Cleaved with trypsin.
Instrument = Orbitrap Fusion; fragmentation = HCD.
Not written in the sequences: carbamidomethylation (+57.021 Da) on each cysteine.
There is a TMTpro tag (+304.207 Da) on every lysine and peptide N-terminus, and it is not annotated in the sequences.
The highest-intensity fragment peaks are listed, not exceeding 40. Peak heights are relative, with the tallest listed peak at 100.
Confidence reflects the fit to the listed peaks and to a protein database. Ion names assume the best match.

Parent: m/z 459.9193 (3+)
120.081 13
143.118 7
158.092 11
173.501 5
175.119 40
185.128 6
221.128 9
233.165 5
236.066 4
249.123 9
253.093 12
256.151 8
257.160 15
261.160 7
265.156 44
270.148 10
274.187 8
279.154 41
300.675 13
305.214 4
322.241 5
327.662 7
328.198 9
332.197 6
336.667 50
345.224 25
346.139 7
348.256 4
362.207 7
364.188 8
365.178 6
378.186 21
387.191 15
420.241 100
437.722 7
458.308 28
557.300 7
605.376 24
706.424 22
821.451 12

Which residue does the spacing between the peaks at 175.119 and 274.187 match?
The residue matching the gap of 99.068 is valine (V), residue mass 99.068.

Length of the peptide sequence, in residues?
9 residues.

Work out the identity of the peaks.
120.08 imm F; 158.09 y1-NH3; 175.12 y1; 185.13 int. LA; 221.13 int. TF-CO; 233.17 int. FL-CO; 249.12 int. TF; 253.09 int. HD; 257.16 y2-NH3; 261.16 int. FL; 270.15 b2-H2O^2; 274.19 y2; 279.15 b2^2; 305.21 intact tag; 327.66 b3-H2O^2; 328.20 y3-NH3; 332.20 int. FLA; 336.67 b3^2; 345.22 y3; 362.21 int. TFL; 378.19 b4-H2O^2; 387.19 b4^2; 420.24 b1; 458.31 y4; 557.30 b2; 605.38 y5; 706.42 y6; 821.45 y7

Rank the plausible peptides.
DHDTFLAVR
How sure: near certain
Other contenders: none in contention